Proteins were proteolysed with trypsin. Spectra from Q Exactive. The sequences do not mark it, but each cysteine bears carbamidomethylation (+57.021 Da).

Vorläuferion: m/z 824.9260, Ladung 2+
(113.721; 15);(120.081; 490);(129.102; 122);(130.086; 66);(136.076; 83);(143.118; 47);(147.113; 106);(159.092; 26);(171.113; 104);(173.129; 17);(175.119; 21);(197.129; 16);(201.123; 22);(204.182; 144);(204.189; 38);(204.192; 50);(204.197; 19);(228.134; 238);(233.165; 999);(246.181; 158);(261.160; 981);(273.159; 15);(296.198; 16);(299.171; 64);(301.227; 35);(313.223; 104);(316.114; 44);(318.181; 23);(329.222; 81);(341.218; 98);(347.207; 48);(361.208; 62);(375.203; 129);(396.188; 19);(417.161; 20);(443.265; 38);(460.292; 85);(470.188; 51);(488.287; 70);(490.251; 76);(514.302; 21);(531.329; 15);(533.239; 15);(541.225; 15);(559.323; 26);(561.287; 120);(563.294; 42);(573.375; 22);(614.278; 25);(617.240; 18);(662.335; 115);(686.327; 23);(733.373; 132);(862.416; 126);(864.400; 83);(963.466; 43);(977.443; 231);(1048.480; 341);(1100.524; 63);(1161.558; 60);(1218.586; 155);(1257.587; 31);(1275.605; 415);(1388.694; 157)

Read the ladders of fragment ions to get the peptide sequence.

Precursor: m/z 824.9260; charge: 2+; neutral mass: 1647.837 Da.

y ions, from the C-terminus, starting at water plus a proton (19.018):
y1 147.113: +128.095 = K
y2 246.181: +99.068 = V
y3 361.208: +115.027 = D
y4 490.251: +129.043 = E
y5 561.287: +71.036 = A
y6 662.335: +101.048 = T
y7 733.373: +71.038 = A
y8 862.416: +129.043 = E
y9 977.443: +115.027 = D
y10 1048.480: +71.037 = A
y11 1161.558: +113.078 = L/I
y12 1218.586: +57.028 = G
y13 1275.605: +57.019 = G
y14 1388.694: +113.089 = L/I
Delta mass, final y ion to intact peptide (MH+): 260.15 = a mass that would fit F + L/I

Stepping through the b ions from the N-terminus, beginning from a proton (1.007):
b2 261.160: +260.153 = a mass that would fit F + L/I
b? 488.287: +227.127 = a mass that would fit A + R, or L/I + N, or Q + V

From these steps alone: <260.153>LGGLADEATAEDVK. L = Leu or Ile.

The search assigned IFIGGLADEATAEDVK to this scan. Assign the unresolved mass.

- IF: calculated 260.152, observed 260.153
The peptide's calculated mass is 1647.836 Da.

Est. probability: 99%
Ion assignments: 147.113 -> y1 | 246.181 -> y2 | 361.208 -> y3 | 490.251 -> y4 | 561.287 -> y5 | 662.335 -> y6 | 733.373 -> y7 | 862.416 -> y8 | 977.443 -> y9 | 1048.480 -> y10 | 1161.558 -> y11 | 1218.586 -> y12 | 1275.605 -> y13 | 1388.694 -> y14 | 261.160 -> b2 | 488.287 -> b5 | 129.102 -> y1-18 | 130.086 -> y1-17 | 1257.587 -> y13-18 | 233.165 -> a2 | 460.292 -> a5 | 143.118 -> internal IG-28 | 171.113 -> internal IG | 228.134 -> internal IGG | 299.171 -> internal GGLA | 316.114 -> internal ADE | 318.181 -> internal FIG | 341.218 -> internal IGGL | 375.203 -> internal FIGG | 417.161 -> internal DEAT | 120.081 -> F immonium